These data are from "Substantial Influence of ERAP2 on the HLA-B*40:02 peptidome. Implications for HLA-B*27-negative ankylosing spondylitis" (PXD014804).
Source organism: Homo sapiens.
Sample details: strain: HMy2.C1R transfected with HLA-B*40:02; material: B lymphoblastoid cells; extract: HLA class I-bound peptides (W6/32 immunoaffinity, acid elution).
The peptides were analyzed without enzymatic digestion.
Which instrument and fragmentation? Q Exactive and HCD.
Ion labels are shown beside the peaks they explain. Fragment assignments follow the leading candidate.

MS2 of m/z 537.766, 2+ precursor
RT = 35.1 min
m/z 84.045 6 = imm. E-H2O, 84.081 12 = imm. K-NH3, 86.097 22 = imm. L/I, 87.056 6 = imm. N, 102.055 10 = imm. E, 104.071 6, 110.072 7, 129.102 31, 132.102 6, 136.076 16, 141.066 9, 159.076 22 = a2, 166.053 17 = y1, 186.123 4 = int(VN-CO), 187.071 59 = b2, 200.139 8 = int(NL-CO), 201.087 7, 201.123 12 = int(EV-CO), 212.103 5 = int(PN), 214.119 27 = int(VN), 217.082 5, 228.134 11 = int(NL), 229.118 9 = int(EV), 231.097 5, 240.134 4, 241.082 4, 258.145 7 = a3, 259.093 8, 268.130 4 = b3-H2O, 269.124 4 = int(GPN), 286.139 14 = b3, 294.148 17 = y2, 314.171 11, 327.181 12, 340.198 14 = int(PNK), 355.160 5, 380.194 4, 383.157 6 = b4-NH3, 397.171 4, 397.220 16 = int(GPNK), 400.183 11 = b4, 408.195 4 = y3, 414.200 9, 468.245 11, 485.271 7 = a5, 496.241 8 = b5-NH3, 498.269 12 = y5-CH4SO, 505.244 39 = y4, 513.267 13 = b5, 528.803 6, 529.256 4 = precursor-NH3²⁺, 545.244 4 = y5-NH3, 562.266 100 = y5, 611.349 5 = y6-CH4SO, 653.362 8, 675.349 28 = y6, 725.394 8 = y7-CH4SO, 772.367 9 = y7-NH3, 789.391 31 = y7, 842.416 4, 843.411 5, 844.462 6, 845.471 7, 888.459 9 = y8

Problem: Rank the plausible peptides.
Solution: GEVNLGPNKM[+15.9949] (high, 99%)

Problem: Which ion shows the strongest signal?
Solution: Peak at m/z 562.266, assigned y5: the last 5 residues (GPNKM), charge 1+.